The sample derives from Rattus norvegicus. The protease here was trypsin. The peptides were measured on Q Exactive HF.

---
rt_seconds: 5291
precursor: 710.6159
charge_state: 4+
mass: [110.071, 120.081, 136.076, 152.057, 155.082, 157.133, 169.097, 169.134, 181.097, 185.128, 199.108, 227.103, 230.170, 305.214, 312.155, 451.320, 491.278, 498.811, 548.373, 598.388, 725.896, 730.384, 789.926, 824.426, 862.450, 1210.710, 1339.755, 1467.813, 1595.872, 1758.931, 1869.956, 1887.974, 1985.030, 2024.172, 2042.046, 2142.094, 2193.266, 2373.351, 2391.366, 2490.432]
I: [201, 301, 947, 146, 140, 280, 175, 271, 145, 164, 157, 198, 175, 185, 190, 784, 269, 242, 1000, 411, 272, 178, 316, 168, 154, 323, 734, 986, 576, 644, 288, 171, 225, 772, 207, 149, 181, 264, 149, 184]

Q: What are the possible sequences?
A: LASGGPVDTGPEYQQEVDRELFK[TMTpro] - 99%

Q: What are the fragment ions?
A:
m/z 120.081: immonium F
m/z 136.076: immonium Y
m/z 155.082: internal GP
m/z 157.133: a2
m/z 185.128: b2
m/z 199.108: internal PE-CO
m/z 227.103: internal PE
m/z 305.214: tag ion
m/z 312.155: internal PVD
m/z 451.320: y1
m/z 498.811: y5 2+
m/z 598.388: y2
m/z 725.896: y9-NH3 2+
m/z 789.926: y10-NH3 2+
m/z 1210.710: y7
m/z 1339.755: y8
m/z 1467.813: y9
m/z 1595.872: y10
m/z 1758.931: y11
m/z 1869.956: y12-H2O
m/z 1887.974: y12
m/z 1985.030: y13
m/z 2042.046: y14

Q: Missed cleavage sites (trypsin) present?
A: 1 skipped, after R19.

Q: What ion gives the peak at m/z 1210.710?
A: m/z 1210.710 = y7; the last 7 residues (VDRELFK), charge 1+.

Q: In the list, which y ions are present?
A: y1, y2, y5, y7, y8, y9, y10, y11, y12, y13 and y14.